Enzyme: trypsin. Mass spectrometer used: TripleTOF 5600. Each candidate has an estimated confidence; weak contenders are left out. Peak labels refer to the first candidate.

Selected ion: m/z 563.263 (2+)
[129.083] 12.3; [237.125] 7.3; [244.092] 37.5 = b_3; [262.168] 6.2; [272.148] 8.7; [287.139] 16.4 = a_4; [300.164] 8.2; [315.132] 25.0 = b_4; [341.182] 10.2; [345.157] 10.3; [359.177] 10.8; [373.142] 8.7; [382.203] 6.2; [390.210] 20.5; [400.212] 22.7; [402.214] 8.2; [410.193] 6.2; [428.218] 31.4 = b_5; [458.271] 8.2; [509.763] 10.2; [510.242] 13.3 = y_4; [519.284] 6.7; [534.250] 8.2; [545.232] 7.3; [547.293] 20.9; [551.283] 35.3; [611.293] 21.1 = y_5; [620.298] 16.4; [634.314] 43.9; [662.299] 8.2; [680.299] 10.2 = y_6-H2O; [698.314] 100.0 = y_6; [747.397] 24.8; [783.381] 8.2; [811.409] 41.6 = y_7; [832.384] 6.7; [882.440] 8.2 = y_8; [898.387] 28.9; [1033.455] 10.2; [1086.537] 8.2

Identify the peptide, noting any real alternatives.
AGDALSTSM(ox)TR
Match confidence: 99%

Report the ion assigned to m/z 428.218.
Peak at m/z 428.218, assigned b_5: the first 5 residues (AGDAL), charge 1+.